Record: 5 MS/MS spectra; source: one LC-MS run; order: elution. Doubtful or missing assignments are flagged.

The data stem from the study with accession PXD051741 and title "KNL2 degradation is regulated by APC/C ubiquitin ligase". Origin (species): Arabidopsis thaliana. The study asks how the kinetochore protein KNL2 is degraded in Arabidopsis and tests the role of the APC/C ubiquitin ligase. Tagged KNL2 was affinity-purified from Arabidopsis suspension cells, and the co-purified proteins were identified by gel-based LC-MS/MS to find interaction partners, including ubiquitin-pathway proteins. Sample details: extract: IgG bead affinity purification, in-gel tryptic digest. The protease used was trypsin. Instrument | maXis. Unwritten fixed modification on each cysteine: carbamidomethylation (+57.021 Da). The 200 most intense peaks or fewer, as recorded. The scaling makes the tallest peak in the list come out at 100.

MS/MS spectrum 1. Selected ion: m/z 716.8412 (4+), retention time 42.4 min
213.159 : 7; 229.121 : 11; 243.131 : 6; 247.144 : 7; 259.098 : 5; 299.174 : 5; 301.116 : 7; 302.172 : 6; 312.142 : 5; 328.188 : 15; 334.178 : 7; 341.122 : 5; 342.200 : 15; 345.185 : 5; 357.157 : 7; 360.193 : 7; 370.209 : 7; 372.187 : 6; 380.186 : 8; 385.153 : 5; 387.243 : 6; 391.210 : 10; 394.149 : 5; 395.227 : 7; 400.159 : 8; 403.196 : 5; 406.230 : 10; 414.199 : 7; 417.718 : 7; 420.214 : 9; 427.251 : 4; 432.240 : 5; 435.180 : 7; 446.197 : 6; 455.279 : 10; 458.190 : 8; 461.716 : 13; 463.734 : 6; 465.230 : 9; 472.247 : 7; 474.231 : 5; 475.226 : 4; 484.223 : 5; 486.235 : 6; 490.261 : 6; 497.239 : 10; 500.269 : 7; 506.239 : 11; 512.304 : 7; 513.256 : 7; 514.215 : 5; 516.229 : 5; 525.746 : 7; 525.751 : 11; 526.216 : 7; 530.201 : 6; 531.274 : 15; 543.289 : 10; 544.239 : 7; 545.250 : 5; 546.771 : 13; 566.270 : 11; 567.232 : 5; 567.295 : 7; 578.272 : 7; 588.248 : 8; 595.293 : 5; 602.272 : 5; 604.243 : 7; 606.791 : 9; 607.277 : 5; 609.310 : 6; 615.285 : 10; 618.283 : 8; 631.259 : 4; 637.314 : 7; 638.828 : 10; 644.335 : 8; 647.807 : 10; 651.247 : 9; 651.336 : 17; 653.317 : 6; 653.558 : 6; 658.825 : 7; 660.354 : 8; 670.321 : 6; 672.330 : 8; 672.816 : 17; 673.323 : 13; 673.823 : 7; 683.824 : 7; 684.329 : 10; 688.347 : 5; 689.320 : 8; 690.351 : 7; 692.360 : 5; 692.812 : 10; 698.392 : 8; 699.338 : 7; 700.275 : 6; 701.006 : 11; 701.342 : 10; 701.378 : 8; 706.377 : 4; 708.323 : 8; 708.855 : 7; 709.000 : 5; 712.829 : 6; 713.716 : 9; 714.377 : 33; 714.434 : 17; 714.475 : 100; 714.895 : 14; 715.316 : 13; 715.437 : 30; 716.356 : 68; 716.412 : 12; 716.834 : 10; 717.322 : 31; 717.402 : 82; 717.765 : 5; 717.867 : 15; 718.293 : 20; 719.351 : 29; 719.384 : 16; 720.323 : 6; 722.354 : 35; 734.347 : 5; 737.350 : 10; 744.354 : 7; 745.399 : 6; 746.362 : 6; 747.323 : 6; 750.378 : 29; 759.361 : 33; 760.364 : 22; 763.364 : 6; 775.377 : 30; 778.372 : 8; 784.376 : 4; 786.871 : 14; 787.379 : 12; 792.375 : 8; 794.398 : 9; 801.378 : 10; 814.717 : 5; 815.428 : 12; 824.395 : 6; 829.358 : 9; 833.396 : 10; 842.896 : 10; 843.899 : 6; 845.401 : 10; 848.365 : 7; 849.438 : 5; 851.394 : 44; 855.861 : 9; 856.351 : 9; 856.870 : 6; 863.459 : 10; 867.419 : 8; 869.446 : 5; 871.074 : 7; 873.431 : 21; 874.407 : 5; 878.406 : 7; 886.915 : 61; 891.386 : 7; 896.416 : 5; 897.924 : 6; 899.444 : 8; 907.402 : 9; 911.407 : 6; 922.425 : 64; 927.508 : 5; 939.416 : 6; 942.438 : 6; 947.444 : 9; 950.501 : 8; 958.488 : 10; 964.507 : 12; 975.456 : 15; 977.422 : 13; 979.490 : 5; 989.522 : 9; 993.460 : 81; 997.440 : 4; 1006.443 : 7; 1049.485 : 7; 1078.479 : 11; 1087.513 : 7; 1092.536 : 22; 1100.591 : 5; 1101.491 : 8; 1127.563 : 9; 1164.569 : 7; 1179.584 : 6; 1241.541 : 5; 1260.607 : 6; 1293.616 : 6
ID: (+26)-NLHDALSGHTSANVEEAVAYSEHSATK
Confidence: fair, 80%
Also possible: none in contention
Observed mass: 2863.336 Da
Matched peaks: 406.230 y4, 543.289 y5 +H, 672.330 y6 +E, 759.361 y7 +S, 380.186 y7++, 922.425 y8 +Y, 461.716 y8++, 993.460 y9 +A, 497.239 y9++, 1092.536 y10 +V, 546.771 y10++, 947.444 y18++, 763.364 y22+++, 871.074 y25+++ +HDA, 653.558 y25++++, 391.210 b3 +(+26)-NLH, 506.239 b4 +D, 690.351 b6 +AL, 486.235 b9++ +SGH, 672.816 b13++, 722.354 b14++ +V, 786.871 b15++ +E, 851.394 b16++ +E, 886.915 b17++ +A, 302.172 y3-NH3, 975.456 y9-H2O, 606.791 b12-H2O++, 607.277 b12-NH3++, 878.406 b17-NH3++, 334.178 int VAY, 372.187 int SANV, 414.199 int ANVE, 673.323 b13++ 13C, 673.823 b13++ 13C2, 760.364 y7 13C, 787.379 b15++ 13C

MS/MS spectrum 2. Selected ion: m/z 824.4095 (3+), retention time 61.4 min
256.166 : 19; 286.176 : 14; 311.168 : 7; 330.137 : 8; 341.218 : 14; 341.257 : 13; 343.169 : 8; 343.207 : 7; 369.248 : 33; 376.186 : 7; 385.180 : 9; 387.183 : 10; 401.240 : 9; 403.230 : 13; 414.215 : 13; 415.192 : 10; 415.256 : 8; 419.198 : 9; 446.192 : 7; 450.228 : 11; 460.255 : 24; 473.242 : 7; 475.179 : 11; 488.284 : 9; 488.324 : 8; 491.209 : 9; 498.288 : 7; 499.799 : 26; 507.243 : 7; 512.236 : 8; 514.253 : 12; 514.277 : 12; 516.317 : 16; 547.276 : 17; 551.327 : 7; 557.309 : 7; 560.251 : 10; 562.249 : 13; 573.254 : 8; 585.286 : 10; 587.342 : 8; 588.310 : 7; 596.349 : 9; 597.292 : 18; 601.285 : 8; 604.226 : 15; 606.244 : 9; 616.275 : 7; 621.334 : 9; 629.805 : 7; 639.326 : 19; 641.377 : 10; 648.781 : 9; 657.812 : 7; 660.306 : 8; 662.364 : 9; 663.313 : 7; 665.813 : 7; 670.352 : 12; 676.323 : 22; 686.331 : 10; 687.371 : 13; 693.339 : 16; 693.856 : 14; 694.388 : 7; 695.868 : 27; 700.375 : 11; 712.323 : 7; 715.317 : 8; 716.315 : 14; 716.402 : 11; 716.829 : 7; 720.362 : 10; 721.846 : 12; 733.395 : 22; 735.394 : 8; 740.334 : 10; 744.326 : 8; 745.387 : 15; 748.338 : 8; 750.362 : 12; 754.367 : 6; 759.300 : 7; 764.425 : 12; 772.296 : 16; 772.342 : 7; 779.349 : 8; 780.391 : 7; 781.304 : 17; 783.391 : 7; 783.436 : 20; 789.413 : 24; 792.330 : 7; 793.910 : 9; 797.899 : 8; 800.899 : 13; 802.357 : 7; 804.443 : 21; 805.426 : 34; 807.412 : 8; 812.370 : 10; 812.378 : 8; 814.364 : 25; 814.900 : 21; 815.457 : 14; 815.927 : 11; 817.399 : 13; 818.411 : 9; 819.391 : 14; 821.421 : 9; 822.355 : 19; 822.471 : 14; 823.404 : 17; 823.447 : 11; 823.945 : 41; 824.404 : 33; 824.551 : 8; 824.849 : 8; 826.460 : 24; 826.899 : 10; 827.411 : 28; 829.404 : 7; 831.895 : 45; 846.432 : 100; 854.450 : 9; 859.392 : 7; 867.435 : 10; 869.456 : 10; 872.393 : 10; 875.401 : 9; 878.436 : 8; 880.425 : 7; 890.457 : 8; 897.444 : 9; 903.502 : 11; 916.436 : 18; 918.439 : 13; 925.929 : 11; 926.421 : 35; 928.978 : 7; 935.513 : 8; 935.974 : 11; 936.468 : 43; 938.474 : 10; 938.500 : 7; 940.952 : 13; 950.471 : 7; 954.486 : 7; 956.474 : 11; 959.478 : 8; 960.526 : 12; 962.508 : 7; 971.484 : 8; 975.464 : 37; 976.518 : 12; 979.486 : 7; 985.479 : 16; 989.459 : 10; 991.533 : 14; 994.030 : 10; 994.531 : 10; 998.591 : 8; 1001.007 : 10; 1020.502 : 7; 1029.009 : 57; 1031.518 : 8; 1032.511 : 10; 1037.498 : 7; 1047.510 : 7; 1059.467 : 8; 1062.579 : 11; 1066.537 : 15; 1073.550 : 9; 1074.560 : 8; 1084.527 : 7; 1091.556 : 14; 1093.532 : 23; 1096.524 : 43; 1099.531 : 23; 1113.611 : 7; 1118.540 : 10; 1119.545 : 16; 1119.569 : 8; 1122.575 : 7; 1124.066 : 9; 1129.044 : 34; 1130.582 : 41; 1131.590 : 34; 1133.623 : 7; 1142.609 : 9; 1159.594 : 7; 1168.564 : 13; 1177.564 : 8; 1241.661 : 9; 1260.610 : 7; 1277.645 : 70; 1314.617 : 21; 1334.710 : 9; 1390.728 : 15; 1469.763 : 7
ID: TLAENAGLDTQ(deam)DVIISLTSEHDK
Confidence: speculative, 30%
Also possible: TLAEN(deam)AGLDTQDVIISLTSEHDK [speculative, 15%]
Observed mass: 2470.207 Da
Matched peaks, assuming the first: 716.315 y6, 829.404 y7 +L, 916.436 y8 +S, 1142.609 y10 +II, 1241.661 y11 +V, 621.334 y11++, 793.910 y14++ +TQ(deam)D, 936.468 y17++ +GLD, 1029.009 y19++ +NA, 1093.532 y20++ +E, 1129.044 y21++ +A, 286.176 b3 +TLA, 812.370 y7-NH3, 670.352 y12-NH3++, 1020.502 y19-NH3++, 1084.527 y20-H2O++, 512.236 b5-NH3, 867.435 b9-H2O, 1096.524 b21-H2O++

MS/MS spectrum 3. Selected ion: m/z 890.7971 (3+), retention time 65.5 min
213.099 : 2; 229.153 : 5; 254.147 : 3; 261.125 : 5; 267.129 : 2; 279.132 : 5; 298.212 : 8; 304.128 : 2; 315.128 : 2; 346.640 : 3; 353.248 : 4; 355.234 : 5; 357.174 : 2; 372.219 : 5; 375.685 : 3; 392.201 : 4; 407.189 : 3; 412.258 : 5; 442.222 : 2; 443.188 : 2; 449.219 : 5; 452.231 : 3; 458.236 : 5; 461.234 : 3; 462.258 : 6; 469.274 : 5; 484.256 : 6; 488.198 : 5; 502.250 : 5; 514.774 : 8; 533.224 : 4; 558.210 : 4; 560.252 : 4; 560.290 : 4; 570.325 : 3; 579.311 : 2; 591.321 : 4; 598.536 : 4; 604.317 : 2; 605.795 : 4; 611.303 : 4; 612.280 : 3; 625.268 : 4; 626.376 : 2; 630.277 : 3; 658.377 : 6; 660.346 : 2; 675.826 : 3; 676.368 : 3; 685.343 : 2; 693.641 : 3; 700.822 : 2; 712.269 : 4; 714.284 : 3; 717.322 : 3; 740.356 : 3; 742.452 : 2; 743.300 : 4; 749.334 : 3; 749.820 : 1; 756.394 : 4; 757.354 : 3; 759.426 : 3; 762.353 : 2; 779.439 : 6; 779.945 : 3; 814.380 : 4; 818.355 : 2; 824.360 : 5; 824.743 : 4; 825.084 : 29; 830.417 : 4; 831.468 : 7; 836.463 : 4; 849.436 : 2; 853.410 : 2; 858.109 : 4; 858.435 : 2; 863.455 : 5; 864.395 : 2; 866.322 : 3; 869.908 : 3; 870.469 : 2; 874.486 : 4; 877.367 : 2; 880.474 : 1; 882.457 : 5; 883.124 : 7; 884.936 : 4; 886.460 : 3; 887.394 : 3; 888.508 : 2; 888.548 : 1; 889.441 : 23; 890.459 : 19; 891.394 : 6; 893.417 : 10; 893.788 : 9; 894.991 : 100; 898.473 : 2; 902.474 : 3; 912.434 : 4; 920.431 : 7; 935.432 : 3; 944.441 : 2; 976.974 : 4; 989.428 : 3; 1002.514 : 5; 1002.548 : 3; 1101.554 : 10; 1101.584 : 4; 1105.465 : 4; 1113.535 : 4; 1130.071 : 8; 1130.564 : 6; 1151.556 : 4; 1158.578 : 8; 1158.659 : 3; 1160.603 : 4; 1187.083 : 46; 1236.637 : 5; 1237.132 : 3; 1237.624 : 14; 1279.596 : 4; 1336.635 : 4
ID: VVVGGGPTGVEFSAELHDFLVQDVAK
Confidence: tentative, 55%
Also possible: none in contention
Observed mass: 2669.369 Da
Matched peaks: 1002.514 y18++, 1101.554 y20++ +PT, 1130.071 y21++ +G, 1158.578 y22++ +G, 1187.083 y23++ +G, 1236.637 y24++ +V, 298.212 b3 +VVV, 355.234 b4 +G, 412.258 b5 +G, 469.274 b6 +G, 1130.564 y21++ 13C, 1237.132 y24++ 13C

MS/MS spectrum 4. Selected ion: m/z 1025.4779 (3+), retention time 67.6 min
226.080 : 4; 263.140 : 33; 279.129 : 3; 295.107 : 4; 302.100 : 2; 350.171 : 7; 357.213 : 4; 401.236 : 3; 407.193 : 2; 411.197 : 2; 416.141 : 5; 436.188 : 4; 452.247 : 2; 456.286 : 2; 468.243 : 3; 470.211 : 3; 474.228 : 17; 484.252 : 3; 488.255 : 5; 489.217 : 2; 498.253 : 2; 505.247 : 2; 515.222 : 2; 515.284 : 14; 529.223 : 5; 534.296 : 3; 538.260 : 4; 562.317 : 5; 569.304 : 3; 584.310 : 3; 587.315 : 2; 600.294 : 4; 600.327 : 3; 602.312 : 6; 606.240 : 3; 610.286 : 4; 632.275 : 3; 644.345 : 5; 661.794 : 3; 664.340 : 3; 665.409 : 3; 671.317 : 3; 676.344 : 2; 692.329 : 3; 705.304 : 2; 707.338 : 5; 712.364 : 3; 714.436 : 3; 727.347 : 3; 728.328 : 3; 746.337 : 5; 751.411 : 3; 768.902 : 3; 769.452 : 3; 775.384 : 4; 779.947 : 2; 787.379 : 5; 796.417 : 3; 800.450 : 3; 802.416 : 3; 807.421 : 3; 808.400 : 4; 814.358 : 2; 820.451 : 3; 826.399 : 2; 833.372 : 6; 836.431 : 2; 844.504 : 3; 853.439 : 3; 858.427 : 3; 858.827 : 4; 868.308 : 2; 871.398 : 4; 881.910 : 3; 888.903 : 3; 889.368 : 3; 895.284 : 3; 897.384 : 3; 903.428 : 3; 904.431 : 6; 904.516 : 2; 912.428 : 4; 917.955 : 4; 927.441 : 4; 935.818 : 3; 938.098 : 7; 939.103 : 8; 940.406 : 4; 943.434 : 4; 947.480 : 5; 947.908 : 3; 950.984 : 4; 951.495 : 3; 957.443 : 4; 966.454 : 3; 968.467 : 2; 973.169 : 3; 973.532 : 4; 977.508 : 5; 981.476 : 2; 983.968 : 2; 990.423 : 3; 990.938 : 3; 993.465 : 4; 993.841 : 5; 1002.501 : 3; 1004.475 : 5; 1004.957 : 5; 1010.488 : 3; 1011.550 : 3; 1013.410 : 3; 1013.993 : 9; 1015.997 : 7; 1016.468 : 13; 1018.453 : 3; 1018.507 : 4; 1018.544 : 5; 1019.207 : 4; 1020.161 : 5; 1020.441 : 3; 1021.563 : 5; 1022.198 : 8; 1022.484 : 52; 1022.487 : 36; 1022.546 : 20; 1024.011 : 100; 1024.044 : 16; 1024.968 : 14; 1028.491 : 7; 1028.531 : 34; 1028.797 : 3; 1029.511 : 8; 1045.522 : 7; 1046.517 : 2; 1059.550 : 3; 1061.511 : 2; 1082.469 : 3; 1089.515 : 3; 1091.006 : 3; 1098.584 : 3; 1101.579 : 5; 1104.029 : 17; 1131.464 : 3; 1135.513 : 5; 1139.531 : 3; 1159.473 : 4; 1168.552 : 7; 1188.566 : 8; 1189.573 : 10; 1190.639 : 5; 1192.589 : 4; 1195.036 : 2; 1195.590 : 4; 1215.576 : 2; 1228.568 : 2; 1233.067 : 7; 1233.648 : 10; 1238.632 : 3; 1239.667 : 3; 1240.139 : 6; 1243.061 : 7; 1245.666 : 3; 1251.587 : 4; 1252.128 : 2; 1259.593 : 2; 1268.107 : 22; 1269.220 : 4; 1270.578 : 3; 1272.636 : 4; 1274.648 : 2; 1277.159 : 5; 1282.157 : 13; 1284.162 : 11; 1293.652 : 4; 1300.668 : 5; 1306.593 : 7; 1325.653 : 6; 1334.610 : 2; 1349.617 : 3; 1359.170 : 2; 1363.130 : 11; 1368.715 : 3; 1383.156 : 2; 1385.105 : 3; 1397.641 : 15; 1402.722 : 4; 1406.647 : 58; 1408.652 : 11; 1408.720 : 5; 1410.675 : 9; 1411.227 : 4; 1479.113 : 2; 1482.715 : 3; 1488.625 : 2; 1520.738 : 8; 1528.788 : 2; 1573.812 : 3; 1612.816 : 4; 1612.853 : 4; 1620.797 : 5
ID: AFTSLHELESAYADSEKEVVEEM(ox)LSPF
Confidence: good, 90%
Also possible: none in contention
PTMs: oxidation on M23
Share of listed intensity explained: 16%
Observed mass: 3073.412 Da
Peptide ends: one end was not made by the enzyme
Matched peaks: 263.140 y2 +PF, 350.171 y3 +S, 610.286 y5 +M(ox)L, 1334.610 y23++, 407.193 b4, 1028.491 b9, 1349.617 b12 +SAY, 1004.957 b18++, 1104.029 b20++ +VV, 1168.552 b21++ +E, 1233.067 b22++ +E, 1306.593 b23++ +M(ox), 1363.130 b24++ +L, 1406.647 b25++ +S, 1010.488 b9-H2O, 1397.641 b25-H2O++, 357.213 int KEV

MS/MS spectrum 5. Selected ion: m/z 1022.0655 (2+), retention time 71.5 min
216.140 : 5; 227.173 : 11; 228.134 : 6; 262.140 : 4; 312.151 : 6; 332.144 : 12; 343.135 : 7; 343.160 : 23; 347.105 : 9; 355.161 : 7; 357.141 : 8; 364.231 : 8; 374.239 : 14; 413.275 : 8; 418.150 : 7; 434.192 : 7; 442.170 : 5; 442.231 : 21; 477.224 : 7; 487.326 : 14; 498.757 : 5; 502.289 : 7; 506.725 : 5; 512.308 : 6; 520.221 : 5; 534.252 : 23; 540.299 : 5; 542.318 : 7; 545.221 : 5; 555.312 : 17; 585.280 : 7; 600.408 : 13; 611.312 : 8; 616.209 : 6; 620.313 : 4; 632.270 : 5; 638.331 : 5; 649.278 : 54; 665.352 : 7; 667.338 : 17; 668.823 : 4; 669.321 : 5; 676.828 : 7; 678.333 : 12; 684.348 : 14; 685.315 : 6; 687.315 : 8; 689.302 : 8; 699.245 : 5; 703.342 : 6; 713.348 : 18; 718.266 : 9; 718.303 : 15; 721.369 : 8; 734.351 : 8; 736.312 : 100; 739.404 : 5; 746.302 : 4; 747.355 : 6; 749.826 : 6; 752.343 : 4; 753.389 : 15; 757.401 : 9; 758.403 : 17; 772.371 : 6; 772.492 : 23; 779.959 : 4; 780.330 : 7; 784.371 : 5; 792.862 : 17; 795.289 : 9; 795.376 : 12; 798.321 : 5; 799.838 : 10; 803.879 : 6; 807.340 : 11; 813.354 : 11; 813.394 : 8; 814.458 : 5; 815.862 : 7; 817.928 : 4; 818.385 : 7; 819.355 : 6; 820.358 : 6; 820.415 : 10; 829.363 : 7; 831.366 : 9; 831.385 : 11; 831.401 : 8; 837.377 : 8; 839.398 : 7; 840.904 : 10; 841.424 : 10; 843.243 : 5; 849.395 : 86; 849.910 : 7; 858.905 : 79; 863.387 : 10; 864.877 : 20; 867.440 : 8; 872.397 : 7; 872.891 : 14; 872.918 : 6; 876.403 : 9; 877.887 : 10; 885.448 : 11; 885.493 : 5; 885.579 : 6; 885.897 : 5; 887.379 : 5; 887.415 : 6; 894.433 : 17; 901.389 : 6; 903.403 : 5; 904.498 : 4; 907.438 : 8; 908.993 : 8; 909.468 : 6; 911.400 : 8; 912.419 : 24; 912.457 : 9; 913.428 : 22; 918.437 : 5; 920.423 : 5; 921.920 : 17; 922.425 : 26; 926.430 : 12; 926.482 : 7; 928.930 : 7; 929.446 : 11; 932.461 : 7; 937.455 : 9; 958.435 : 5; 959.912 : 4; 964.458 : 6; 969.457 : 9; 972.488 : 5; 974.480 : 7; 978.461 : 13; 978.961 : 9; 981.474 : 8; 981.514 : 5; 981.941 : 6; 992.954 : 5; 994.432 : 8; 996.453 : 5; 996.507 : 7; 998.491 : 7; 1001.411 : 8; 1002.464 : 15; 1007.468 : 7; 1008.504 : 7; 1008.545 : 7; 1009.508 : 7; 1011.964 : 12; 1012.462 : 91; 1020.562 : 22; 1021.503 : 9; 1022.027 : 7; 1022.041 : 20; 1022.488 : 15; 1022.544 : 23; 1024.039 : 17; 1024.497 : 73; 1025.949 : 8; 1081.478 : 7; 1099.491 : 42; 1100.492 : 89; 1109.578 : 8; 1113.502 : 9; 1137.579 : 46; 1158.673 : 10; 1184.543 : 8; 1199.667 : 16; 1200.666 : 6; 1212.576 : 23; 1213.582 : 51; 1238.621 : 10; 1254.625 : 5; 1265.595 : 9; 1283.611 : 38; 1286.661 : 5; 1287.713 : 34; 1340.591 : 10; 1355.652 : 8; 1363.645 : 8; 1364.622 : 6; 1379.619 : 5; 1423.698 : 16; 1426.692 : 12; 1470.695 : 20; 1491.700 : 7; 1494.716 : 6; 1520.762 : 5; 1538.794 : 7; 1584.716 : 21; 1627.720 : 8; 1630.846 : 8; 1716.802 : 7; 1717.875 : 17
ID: LIVSEDVESDALATLILNK
Confidence: good, 85%
Also possible: none in contention
PTMs: none
Share of listed intensity explained: 8%
Observed mass: 2042.116 Da
Peptide ends: one end was not made by the enzyme
Matched peaks: 374.239 y3 +LNK, 487.326 y4 +I, 600.408 y5 +L, 772.492 y7 +AT, 885.579 y8 +L, 1158.673 y11 +SDA, 1287.713 y12 +E, 1630.846 y15 +EDV, 1717.875 y16 +S, 908.993 y17++ +V, 227.173 b2 +LI, 413.275 b4 +VS, 542.318 b5 +E, 885.448 b8 +DVE, 972.488 b9 +S, 867.440 b8-H2O, 1538.794 b15-H2O